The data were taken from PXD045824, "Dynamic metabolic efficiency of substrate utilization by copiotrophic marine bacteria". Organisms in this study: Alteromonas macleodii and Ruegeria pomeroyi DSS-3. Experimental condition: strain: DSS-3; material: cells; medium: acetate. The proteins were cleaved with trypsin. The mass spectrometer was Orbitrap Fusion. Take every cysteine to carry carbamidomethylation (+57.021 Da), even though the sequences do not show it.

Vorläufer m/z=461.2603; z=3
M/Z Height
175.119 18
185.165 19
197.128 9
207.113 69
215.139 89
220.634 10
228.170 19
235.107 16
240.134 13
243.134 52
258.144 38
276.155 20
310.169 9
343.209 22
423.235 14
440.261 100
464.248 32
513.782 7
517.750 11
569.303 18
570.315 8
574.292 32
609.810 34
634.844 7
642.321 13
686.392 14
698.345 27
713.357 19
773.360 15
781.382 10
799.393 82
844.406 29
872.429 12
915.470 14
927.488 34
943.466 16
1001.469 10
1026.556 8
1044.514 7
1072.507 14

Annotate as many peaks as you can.
  175.119 y(1)
  343.209 y(3)
  440.261 y(4)
  220.634 y(4)++
  569.303 y(5)
  698.345 y(6)
  799.393 y(7)
  927.488 y(8)
  464.248 y(8)++
  1026.556 y(9)
  513.782 y(9)++
  634.844 y(11)++
  243.134 b(2)
  423.235 y(4)-NH3
  781.382 y(7)-H2O
  215.139 a(2)
  228.170 int VK

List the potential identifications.
LEIVKTEEPPAR - secure

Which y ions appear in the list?
y1, y3, y4, y5, y6, y7, y8, y9 and y11.

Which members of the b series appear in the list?
b2.

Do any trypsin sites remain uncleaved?
1, located after K5.